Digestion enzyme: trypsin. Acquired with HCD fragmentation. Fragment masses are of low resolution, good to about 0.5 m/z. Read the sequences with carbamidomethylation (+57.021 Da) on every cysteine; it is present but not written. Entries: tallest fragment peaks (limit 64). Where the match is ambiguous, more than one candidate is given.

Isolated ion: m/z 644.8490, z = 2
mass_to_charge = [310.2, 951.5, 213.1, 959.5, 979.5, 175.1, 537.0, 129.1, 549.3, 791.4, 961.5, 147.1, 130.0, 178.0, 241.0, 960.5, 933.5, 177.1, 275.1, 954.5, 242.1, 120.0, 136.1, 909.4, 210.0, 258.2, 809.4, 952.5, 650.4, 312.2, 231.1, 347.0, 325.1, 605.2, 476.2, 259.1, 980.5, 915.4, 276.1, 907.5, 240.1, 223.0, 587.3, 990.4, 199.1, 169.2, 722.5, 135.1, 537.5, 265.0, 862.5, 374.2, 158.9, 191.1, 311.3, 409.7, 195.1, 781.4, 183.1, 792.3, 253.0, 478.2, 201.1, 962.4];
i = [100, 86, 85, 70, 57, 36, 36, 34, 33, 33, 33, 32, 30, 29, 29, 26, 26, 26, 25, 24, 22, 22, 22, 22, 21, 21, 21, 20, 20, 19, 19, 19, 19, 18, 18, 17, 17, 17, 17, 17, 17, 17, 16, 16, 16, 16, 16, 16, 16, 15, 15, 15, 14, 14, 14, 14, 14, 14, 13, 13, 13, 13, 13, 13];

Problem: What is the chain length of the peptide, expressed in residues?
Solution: Residue count: 12.

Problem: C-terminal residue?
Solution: That is proline (P).

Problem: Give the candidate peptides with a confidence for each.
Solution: EEAPSLRPVPPP
Posterior probability: 99%

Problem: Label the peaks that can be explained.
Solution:
310.2 y3
213.1 y2
959.5 y9
979.5 b9
961.5 b9-H2O
241.0 b2-H2O
960.5 y9 isotope
312.2 b3-H2O
231.1 a2
980.5 b9 isotope
862.5 y8
195.1 y2-H2O
962.4 b9-H2O isotope

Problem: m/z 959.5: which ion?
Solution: Peak m/z 959.5 -> y9: the last 9 residues (PSLRPVPPP), charge 1+.

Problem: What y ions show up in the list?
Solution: y2, y3, y8 and y9.